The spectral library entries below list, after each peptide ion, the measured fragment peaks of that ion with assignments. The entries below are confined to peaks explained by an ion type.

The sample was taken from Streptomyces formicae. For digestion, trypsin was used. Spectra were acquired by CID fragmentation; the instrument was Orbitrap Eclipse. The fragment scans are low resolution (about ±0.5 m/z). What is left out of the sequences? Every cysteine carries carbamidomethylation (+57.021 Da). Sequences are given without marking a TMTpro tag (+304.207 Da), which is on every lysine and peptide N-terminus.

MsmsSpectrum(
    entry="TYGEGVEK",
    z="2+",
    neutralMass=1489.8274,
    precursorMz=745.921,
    msms={406.29: (251, "b1"), 451.25: (362, "y1"), 543.79: (102, "y7^2"), 569.29: (260, "b2"), 580.34: (350, "y2"), 626.26: (158, "b3"), 719.43: (95, "y4-NH3"), 736.40: (600, "y4"), 736.94: (1000, "p-H2O^2"), 755.37: (407, "b4"), 865.34: (83, "y5"), 911.52: (408, "b6"), 922.52: (477, "y6"), 1040.49: (528, "b7"), 1085.55: (622, "y7"), 1086.66: (137, "y7+i")}
)
ID confidence: 99%

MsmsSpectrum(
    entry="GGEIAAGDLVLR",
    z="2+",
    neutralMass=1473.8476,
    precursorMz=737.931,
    msms={500.34: (808, "y4"), 548.31: (243, "b3"), 615.28: (127, "y5"), 661.35: (360, "b4"), 728.95: (479, "p-H2O^2"), 803.37: (106, "b6"), 860.40: (113, "b7"), 927.57: (190, "y9"), 975.48: (1000, "b8"), 1088.55: (204, "b9"), 1113.56: (130, "y11"), 1187.71: (174, "b10"), 1300.74: (220, "b11")}
)
ID confidence: 99%

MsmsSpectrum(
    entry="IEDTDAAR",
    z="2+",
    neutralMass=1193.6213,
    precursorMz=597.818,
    msms={317.18: (543, "y3"), 418.26: (153, "b1"), 533.26: (826, "y5"), 547.46: (108, "b2"), 588.89: (490, "p-H2O^2"), 648.43: (57, "y6"), 662.36: (837, "b3"), 777.37: (135, "y7"), 878.45: (1000, "b5"), 949.51: (120, "b6"), 1020.53: (182, "b7")}
)
ID confidence: 99%

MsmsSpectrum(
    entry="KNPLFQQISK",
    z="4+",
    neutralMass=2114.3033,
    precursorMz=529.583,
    msms={269.68: (28, "y2^2"), 326.25: (53, "y3^2"), 426.30: (84, "b2^2"), 451.31: (195, "y1"), 454.23: (28, "y5^2"), 538.38: (1000, "y2"), 539.34: (148, "y2+i"), 604.92: (350, "b5^2"), 651.39: (149, "y3"), 652.40: (37, "y3+i"), 668.87: (144, "b6^2"), 732.90: (668, "b7^2"), 779.47: (31, "y4")}
)
ID confidence: 99%